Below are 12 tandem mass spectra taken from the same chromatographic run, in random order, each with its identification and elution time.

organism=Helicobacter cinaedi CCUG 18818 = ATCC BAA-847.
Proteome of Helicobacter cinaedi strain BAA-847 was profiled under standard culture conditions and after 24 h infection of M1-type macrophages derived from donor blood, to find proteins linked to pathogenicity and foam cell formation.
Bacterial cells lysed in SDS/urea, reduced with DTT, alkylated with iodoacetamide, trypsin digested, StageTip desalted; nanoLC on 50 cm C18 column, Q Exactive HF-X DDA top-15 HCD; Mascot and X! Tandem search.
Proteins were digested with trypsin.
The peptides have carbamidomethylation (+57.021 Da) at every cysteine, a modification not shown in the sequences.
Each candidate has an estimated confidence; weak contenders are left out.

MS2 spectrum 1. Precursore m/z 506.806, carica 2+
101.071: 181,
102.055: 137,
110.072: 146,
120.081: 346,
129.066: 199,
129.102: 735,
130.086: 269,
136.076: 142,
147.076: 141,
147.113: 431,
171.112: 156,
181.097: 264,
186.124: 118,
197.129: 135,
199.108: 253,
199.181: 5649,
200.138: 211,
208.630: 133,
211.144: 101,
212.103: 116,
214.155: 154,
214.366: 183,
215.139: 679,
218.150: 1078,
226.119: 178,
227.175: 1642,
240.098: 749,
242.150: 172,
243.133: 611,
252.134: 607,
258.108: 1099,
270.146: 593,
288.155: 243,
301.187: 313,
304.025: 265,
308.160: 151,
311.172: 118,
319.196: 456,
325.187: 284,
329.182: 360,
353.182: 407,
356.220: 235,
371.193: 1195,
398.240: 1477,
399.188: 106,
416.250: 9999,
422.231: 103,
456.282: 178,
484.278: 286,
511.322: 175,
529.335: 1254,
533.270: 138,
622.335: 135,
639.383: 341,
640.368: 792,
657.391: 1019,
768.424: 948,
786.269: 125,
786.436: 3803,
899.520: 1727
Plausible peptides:
- ILEQIPTAK (0.99)
Marked peaks: 416.250: y4, 199.181: a2, 786.436: y7, 899.520: y8, 227.175: b2, 398.240: y4-H2O, 529.335: y5, 371.193: LEQ internal, 258.108: EQ internal, 218.150: y2, 657.391: y6, 768.424: y7-H2O, 640.368: y6-NH3, 240.098: EQ-H2O internal, 129.102: y1-H2O, 215.139: LE-CO internal, 243.133: LE internal, 252.134: PTA-H2O internal, 270.146: PTA internal, 319.196: y3, 147.113: y1, 353.182: LEQ-H2O internal, 639.383: y6-H2O, 301.187: y3-H2O, 484.278: b4, 130.086: y1-NH3, 181.097: PT-H2O internal, 199.108: PT internal, 356.220: b3, 200.138: y2-H2O, 101.071: imm. Q, 456.282: a4, 511.322: y5-H2O, 242.150: QI internal, 171.112: PT-CO internal, 214.155: QI-CO internal, 102.055: imm. E, 208.630: y4(2+), 211.144: IP internal
Recorded at 60.0 min

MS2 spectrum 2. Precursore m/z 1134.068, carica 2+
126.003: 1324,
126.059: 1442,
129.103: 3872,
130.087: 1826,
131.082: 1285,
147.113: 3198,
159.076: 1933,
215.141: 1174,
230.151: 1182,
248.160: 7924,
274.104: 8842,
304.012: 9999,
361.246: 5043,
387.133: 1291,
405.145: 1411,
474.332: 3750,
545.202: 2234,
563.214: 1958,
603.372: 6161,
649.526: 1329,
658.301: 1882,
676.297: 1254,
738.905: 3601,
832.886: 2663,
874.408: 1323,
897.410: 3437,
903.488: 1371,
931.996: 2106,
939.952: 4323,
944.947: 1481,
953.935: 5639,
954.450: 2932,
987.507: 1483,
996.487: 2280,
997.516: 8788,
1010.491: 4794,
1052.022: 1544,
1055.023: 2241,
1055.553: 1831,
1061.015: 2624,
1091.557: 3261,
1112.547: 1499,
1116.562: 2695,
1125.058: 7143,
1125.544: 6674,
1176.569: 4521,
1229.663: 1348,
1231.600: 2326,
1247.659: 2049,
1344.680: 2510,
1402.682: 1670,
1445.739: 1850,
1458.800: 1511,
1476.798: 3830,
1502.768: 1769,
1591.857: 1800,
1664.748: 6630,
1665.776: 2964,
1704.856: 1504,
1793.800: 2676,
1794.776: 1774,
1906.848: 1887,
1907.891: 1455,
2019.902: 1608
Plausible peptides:
- SADMGTLDTKRPEFDELLTK (0.99)
Marked peaks: 274.104: b3, 997.516: y17(2+), 248.160: y2, 1125.058: parent-H2O(2+), 1125.544: parent-NH3(2+), 1664.748: b15, 603.372: y5, 953.935: b17(2+), 361.246: y3, 1010.491: b18(2+), 1176.569: b11, 129.103: y1-H2O, 1476.798: y12, 474.332: y4, 738.905: y12(2+), 897.410: b16(2+), 1091.557: y9, 147.113: y1, 1793.800: b16, 832.886: b15(2+), 1061.015: b19(2+), 1055.023: y18(2+), 545.202: b6-H2O, 931.996: y16(2+), 1247.659: y10, 563.214: b6, 159.076: b2, 130.087: y1-NH3, 1591.857: y13, 1402.682: b13, 1052.022: b19-H2O(2+), 1458.800: y12-H2O, 944.947: b17-H2O(2+), 405.145: b4, 903.488: y15(2+), 1229.663: y10-H2O, 387.133: b4-H2O, 131.082: a2, 676.297: b7, 230.151: y2-H2O, 215.141: TL internal
Recorded at 89.2 min

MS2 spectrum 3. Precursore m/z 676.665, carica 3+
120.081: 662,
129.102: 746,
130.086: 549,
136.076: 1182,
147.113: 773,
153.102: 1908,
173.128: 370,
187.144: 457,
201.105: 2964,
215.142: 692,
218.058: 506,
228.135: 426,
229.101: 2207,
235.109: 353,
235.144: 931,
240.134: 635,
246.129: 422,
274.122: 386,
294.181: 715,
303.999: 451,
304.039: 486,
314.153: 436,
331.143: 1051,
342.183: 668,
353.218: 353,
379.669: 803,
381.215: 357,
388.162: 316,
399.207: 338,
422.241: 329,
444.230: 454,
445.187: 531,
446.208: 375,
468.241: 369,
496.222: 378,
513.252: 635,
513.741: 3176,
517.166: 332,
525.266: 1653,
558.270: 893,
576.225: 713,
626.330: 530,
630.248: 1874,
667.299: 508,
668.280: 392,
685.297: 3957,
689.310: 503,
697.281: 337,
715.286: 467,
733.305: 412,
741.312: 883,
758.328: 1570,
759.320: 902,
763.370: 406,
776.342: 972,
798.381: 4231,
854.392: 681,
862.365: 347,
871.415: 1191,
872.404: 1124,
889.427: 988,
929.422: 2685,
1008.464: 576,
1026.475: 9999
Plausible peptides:
- IGCLNMSLIPMLCGSSFK (0.99)
Marked peaks: 1026.475: y9, 798.381: y7, 685.297: y6, 513.741: y9(2+), 201.105: PM-CO internal, 929.422: y8, 229.101: PM internal, 153.102: b2-H2O, 525.266: y5, 758.328: b7-H2O, 871.415: b8-H2O, 872.404: b8-NH3, 331.143: b3, 889.427: b8, 776.342: b7, 759.320: b7-NH3, 558.270: b5, 147.113: y1, 129.102: y1-H2O, 294.181: y2, 342.183: IPM internal, 120.081: imm. F, 1008.464: y9-H2O, 130.086: y1-NH3, 445.187: GCLN internal, 218.058: GC internal, 689.310: b6, 444.230: b4, 228.135: LN internal, 246.129: CL-CO internal, 274.122: CL internal, 446.208: LNMS internal, 468.241: y4, 381.215: y3, 235.109: SF internal, 388.162: CLN internal
Recorded at 120.9 min

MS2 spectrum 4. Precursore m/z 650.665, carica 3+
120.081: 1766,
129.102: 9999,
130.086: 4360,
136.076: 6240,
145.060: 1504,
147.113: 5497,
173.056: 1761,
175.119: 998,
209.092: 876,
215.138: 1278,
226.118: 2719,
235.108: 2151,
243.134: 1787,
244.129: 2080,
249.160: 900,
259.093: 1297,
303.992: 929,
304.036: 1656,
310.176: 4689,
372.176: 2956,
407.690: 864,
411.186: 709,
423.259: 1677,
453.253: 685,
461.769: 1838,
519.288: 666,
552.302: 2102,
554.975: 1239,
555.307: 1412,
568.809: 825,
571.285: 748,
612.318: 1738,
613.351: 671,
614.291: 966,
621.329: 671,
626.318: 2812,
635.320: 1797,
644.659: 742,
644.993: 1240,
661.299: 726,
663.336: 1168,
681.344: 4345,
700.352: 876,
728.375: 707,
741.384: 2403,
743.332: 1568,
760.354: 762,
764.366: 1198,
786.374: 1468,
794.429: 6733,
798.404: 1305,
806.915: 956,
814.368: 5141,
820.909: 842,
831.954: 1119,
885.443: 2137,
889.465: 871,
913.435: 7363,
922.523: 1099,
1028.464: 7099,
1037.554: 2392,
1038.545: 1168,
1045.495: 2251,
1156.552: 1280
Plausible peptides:
- DGDGLREAVDKLEELYK (0.99)
Marked peaks: 129.102: y1-H2O, 913.435: b9, 1028.464: b10, 794.429: y6, 136.076: imm. Y, 147.113: y1, 814.368: b8, 310.176: y2, 130.086: y1-NH3, 681.344: y5, 372.176: LEE internal, 626.318: b12-H2O(2+), 1037.554: y8, 885.443: a9, 552.302: y4, 244.129: DK internal, 461.769: y7(2+), 635.320: b12(2+), 243.134: LE internal, 173.056: b2, 612.318: y16(3+), 423.259: y3, 743.332: b7, 145.060: a2, 786.374: a8, 555.307: y14(3+) M+1, 259.093: EE internal, 1156.552: b11, 215.138: LE-CO internal, 644.993: parent-NH3(3+), 554.975: y14(3+), 764.366: b14(2+), 663.336: y5-H2O, 831.954: y14(2+), 922.523: y7, 614.291: b6, 889.465: y15(2+), 407.690: b8(2+), 820.909: b15(2+), 568.809: y9(2+), 644.659: parent-H2O(3+), 453.253: y7-NH3(2+)
Recorded at 114.0 min

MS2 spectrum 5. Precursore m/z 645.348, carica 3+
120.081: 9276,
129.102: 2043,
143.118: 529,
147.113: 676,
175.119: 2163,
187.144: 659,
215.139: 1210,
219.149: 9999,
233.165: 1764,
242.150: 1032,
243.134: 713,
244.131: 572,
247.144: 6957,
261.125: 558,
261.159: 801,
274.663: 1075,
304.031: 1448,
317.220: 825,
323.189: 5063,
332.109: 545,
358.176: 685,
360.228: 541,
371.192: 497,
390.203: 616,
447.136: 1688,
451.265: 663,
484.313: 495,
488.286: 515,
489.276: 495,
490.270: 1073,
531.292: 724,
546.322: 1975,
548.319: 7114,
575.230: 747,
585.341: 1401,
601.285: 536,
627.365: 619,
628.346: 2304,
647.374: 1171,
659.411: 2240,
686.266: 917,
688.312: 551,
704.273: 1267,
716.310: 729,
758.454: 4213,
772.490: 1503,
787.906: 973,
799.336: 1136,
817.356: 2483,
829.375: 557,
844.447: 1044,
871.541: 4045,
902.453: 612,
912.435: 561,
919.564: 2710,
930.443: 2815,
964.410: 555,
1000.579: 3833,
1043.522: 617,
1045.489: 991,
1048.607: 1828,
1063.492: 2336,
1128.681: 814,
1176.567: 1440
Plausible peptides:
- VFITDDDKELLPPYLR (0.99)
Marked peaks: 219.149: a2, 120.081: imm. F, 548.319: y4, 247.144: b2, 323.189: y5(2+), 758.454: y6, 871.541: y7, 1000.579: y8, 1063.492: b9, 628.346: y5-NH3, 175.119: y1, 233.165: FI-CO internal, 447.136: TDDD internal, 1176.567: b10, 215.139: IT internal, 274.663: y4(2+), 844.447: y14(2+), 1045.489: b9-H2O, 787.906: y13(2+), 1128.681: y9, 261.159: FI internal, 531.292: y4-NH3, 243.134: EL internal, 358.176: PPY internal, 451.265: y3, 187.144: IT-CO internal, 244.131: DK internal, 261.125: PY internal, 332.109: TDD internal, 360.228: b3, 484.313: KELL internal
Probably co-isolated: AGIEFILTQAVK [z=2] - 147.113: y1, 242.150: b3, 317.220: y3, 371.192: b4, 546.322: y5, 659.411: y6, 772.490: y7, 919.564: y8, 1048.607: y9
Recorded at 113.1 min

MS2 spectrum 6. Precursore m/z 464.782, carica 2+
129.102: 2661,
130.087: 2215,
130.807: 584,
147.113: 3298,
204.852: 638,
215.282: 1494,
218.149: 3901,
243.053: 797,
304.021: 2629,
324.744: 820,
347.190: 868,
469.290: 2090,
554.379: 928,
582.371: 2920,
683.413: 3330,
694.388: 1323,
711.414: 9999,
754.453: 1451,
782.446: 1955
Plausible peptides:
- RLQALEAK (0.99)
Marked peaks: 711.414: b6, 218.149: y2, 683.413: a6, 147.113: y1, 582.371: b5, 129.102: y1-H2O, 130.087: y1-NH3, 469.290: b4, 782.446: b7, 754.453: a7, 694.388: b6-NH3, 554.379: a5, 347.190: y3
Recorded at 29.0 min

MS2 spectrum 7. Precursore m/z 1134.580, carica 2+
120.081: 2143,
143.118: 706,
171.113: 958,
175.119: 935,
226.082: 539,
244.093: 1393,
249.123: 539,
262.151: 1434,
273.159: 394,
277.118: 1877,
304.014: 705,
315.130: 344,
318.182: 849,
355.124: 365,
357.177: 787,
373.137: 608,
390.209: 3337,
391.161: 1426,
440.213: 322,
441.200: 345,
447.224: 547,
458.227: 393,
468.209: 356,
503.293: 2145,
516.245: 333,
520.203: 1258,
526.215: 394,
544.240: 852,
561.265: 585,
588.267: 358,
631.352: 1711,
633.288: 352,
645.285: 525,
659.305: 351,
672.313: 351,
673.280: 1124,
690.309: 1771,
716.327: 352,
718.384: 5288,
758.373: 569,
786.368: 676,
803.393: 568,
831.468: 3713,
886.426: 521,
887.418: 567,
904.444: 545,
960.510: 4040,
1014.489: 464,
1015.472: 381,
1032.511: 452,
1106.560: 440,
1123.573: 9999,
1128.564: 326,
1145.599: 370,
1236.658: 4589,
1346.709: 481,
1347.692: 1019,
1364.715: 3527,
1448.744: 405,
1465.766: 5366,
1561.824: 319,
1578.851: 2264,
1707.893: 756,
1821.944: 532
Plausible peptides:
- AVFENELTQIYELSQIQSR (0.99)
Marked peaks: 1123.573: y9, 1465.766: y12, 718.384: y6, 1236.658: y10, 960.510: y8, 831.468: y7, 1364.715: y11, 390.209: y3, 1578.851: y13, 503.293: y4, 120.081: imm. F, 277.118: FE internal, 690.309: b6, 631.352: y5, 262.151: y2, 391.161: FEN internal, 244.093: EN internal, 520.203: FENE internal, 673.280: b6-NH3, 1347.692: y11-NH3, 171.113: b2, 175.119: y1, 544.240: b5-NH3, 318.182: b3, 357.177: NEL internal, 1707.893: y14, 143.118: a2, 786.368: b7-NH3, 373.137: ENE internal, 561.265: b5, 803.393: b7, 887.418: b8-NH3, 447.224: b4, 904.444: b8, 226.082: EN-H2O internal, 249.123: FE-CO internal, 1821.944: y15, 886.426: b8-H2O, 1346.709: y11-H2O, 1014.489: b9-H2O, 1448.744: y12-NH3, 458.227: NELT internal, 1015.472: b9-NH3, 355.124: ENE-H2O internal, 1128.564: b10-NH3, 1561.824: y13-NH3
Recorded at 119.9 min

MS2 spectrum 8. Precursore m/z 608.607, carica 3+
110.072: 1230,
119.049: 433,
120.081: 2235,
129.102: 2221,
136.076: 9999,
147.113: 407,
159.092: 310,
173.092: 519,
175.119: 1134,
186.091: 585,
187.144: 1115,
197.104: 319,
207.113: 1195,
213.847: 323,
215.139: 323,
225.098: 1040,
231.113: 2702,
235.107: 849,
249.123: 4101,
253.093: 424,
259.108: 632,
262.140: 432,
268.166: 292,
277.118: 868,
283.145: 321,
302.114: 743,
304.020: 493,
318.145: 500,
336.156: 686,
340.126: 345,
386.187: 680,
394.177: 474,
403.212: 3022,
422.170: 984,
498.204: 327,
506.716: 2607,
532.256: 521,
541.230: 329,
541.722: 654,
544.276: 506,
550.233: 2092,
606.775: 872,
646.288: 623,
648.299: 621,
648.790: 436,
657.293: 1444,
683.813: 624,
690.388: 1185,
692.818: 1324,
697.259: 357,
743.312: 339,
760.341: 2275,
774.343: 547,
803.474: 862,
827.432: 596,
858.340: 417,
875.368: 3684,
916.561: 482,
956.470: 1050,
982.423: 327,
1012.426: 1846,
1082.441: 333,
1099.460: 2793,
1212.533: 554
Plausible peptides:
- EFYATLSHDNNEPMR (0.99)
Marked peaks: 136.076: imm. Y, 249.123: a2, 875.368: y7, 403.212: y3, 1099.460: y9, 506.716: y8(2+), 760.341: y6, 120.081: imm. F, 550.233: y9(2+), 1012.426: y8, 657.293: y11(2+), 692.818: y12(2+), 110.072: imm. H, 207.113: YA-CO internal, 175.119: y1, 187.144: TL-CO internal, 225.098: SH internal, 422.170: b3-H2O, 606.775: y10(2+), 277.118: b2, 235.107: YA internal, 336.156: YAT internal, 386.187: y3-NH3, 541.722: y9-NH3(2+), 259.108: b2-H2O, 683.813: y12-H2O(2+), 648.299: y11-H2O(2+), 1212.533: y10, 774.343: y13(2+), 532.256: y4, 173.092: AT internal, 318.145: YAT-H2O internal, 648.790: y11-NH3(2+), 253.093: HD internal, 858.340: y7-NH3, 340.126: SHD internal, 743.312: y6-NH3, 1082.441: y9-NH3, 541.230: y9-H2O(2+), 498.204: y8-NH3(2+), 215.139: TL internal, 197.104: SH-CO internal
Recorded at 64.2 min

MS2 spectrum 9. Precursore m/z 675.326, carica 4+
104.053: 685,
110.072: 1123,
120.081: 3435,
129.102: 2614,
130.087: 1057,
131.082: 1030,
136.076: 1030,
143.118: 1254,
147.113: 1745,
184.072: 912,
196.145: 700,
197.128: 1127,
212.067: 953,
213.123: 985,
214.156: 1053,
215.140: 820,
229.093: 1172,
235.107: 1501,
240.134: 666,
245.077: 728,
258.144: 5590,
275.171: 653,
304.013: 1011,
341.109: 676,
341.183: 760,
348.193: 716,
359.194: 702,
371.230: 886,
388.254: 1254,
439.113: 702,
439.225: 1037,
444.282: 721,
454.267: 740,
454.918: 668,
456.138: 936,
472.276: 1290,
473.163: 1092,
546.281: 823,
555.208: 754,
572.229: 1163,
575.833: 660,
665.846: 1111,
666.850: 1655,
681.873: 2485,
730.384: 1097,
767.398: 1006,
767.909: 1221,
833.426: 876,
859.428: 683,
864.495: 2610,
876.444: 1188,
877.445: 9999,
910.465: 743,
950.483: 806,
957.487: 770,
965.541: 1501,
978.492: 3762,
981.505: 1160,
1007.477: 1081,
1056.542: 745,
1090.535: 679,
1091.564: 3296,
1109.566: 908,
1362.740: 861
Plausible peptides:
- NNEDVIDFSMGNPDGKTPEHIIQK (0.99)
Marked peaks: 258.144: y2-NH3, 120.081: imm. F, 129.102: y1-H2O, 864.495: y7, 681.873: y12(2+), 147.113: y1, 235.107: FS internal, 965.541: y8, 388.254: y3, 876.444: y16(2+), 229.093: b2, 572.229: b5, 110.072: imm. H, 730.384: y13-NH3(2+), 473.163: b4, 130.087: y1-NH3, 767.398: y14(2+), 212.067: b2-NH3, 456.138: b4-NH3, 371.230: y3-NH3, 1362.740: y12, 555.208: b5-NH3, 245.077: ED internal, 104.053: imm. M, 341.109: b3-NH3, 454.918: y12(3+), 575.833: y10(2+), 275.171: y2
Recorded at 86.3 min

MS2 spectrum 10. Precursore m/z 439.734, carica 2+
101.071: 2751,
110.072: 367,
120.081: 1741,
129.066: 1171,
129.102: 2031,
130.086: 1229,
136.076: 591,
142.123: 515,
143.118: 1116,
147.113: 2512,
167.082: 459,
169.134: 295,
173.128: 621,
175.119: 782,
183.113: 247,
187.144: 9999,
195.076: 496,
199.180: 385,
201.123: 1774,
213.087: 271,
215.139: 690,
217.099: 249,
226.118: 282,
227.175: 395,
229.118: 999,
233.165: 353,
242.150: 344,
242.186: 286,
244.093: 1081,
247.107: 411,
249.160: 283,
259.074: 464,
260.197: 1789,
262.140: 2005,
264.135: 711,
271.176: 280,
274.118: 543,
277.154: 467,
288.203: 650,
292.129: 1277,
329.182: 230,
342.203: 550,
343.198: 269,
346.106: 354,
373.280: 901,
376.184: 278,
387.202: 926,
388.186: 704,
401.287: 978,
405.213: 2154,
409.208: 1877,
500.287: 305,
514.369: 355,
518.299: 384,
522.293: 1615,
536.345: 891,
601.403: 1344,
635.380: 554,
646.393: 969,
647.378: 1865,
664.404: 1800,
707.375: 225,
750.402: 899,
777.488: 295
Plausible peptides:
- GADILFDK (0.99)
Marked peaks: 101.071: a2, 147.113: y1, 129.102: y1-H2O, 262.140: y2, 409.208: y3, 120.081: imm. F, 522.293: y4, 130.086: y1-NH3, 129.066: b2, 244.093: b3, 750.402: y6, 635.380: y5, 342.203: DIL internal, 376.184: LFD internal
Probably co-isolated: TIQYLLK [z=2] - 215.139: b2, 260.197: y2, 343.198: b3, 373.280: y3, 536.345: y4, 664.404: y5, 777.488: y6
Recorded at 69.8 min

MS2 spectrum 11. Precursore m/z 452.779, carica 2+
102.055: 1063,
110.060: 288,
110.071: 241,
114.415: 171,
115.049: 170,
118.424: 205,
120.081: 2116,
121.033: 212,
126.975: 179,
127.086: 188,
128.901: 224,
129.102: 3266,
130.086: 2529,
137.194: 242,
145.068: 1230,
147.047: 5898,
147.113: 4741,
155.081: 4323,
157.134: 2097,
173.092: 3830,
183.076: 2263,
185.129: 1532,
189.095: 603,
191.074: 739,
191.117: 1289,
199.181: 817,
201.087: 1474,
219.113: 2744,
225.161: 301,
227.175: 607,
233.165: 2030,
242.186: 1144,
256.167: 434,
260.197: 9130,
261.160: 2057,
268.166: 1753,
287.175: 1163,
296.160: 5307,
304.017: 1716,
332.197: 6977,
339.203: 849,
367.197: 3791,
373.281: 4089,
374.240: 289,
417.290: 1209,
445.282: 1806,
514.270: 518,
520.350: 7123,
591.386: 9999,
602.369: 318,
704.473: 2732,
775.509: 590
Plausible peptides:
- EALAFILK (0.99)
Marked peaks: 591.386: y5, 260.197: y2, 520.350: y4, 332.197: LAF internal, 296.160: b3-H2O, 147.113: y1, 373.281: y3, 173.092: a2, 367.197: b4-H2O, 129.102: y1-H2O, 219.113: AF internal, 704.473: y6, 130.086: y1-NH3, 183.076: b2-H2O, 120.081: imm. F, 157.134: AL-CO internal, 261.160: FI internal, 233.165: FI-CO internal, 445.282: LAFI internal, 185.129: AL internal, 201.087: b2, 191.117: AF-CO internal, 242.186: y2-H2O, 102.055: a1, 199.181: IL-CO internal, 227.175: IL internal, 775.509: y7, 514.270: b5-H2O, 256.167: ALA internal
Recorded at 98.9 min

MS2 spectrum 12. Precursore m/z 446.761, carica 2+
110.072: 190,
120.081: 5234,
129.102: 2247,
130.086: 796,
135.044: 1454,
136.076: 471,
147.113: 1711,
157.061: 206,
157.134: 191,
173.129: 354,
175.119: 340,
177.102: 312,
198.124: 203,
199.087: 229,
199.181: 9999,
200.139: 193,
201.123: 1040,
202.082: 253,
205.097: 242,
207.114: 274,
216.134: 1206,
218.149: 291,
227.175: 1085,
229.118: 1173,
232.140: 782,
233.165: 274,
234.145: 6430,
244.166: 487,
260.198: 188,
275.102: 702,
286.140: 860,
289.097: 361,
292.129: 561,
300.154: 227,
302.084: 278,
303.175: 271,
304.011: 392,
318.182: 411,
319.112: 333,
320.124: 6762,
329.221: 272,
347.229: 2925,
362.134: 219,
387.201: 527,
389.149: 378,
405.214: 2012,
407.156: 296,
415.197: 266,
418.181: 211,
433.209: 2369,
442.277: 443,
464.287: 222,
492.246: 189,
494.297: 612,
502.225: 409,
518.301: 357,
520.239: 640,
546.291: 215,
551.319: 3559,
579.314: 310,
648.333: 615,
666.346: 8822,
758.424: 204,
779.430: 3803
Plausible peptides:
- IIDGFISK (0.99)
Marked peaks: 199.181: a2, 666.346: y6, 320.124: DGF internal, 234.145: y2, 120.081: imm. F, 779.430: y7, 551.319: y5, 347.229: y3, 433.209: IDGF internal, 129.102: y1-H2O, 405.214: GFIS internal, 147.113: y1, 216.134: y2-H2O, 229.118: ID internal, 227.175: b2, 201.123: IS internal, 286.140: IDG internal, 130.086: y1-NH3, 648.333: y6-H2O, 494.297: y4, 318.182: GFI internal, 518.301: a5, 173.129: IS-CO internal, 177.102: GF-CO internal, 329.221: y3-H2O, 205.097: GF internal, 546.291: b5
Recorded at 70.0 min